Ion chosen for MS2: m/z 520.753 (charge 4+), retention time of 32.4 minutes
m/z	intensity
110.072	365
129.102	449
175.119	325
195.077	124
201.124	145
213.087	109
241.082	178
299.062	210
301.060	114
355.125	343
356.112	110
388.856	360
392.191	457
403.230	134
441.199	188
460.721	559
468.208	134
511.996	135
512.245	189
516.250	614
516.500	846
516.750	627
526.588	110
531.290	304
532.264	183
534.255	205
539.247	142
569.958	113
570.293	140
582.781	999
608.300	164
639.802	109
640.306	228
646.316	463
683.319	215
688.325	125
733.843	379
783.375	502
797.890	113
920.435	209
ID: QEDIKTSNPFHHDQLDR
Chance of being right: 0.99
Molecular formula: C88H134N28O31
Protein match: Cyclin-dependent kinase 19 (CDK19, Q9BWU1)
Species: Homo sapiens
Order taken from the database: Q1-E2, L15-D16
Fragment assignments:
immonium H	110.07
y1	175.12
b2-NH3	241.08
b3-H2O	355.13
b3-NH3	356.11
y9^3+	388.86
y6^2+	392.19
y3	403.23
y7^2+	460.72
b4-H2O	468.21
parent-H2O^4+	516.25
parent-NH3^4+	516.50
parent-NH3^4+ isotope	516.75
y4	531.29
y13^3+	532.26
y8^2+	534.26
y14^3+	569.96
y14^3+ isotope	570.29
y9^2+	582.78
y15^3+	608.30
y10^2+	639.80
b11-H2O^2+	640.31
y5	646.32
y11^2+	683.32
y12^2+	733.84
y6	783.38
y13^2+	797.89
y7	920.44

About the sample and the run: Origin (species): Homo sapiens. Peptides were generated by digestion with trypsin. Fragmentation used: HCD.